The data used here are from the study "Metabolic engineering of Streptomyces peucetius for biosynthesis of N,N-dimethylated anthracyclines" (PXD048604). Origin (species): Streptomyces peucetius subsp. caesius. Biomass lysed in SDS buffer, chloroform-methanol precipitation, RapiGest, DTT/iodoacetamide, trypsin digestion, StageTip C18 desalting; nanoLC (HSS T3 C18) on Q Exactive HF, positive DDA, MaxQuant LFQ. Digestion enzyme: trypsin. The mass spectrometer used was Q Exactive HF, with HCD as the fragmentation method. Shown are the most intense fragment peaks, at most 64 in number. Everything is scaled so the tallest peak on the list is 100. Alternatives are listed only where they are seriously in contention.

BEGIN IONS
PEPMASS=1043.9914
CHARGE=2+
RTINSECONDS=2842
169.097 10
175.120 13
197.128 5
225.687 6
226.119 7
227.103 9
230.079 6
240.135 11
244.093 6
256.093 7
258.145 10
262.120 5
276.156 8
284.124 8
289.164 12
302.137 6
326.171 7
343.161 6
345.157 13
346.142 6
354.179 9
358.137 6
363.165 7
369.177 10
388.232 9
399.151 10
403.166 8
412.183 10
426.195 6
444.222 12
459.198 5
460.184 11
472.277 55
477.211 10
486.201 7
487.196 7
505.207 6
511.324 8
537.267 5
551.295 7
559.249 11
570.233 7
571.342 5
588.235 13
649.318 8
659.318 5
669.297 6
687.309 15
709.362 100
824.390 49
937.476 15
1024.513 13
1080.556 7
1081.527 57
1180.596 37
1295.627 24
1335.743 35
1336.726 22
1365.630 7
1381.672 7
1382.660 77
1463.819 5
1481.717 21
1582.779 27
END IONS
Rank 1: GADGGFTVSDVGSLN[Deamidated]GTYVNR (confident)
Formula: C88H135N25O34
Mass error: +3.8 ppm
Intensity explained: 60%
Protein: FHA domain-containing protein (OGH68_05580, A0ABY6IL14)
Neutral mass: 2085.968 Da
Order taken from the database: G1-D3, G16-T17
Peak identities: y6+ 709.36; y13+ 1382.66; y10+ 1081.53; y7+ 824.39; y11+ 1180.60; y15+ 1582.78; y12+ 1295.63; y14+ 1481.72; b8-H2O+ 687.31; y8+ 937.48; y9+ 1024.51; y1+ 175.12; y2+ 289.16; GSL-H2O internal 240.14; a6+ 477.21; GSL internal 258.15; y3+ 388.23; VSD-H2O internal 284.12; y4+ 551.30; b6-H2O+ 487.20; GGFT internal 363.17; y13-NH3+ 1365.63; b5+ 358.14; VSD internal 302.14; b6+ 505.21; b3+ 244.09; DGG internal 230.08; GGF internal 262.12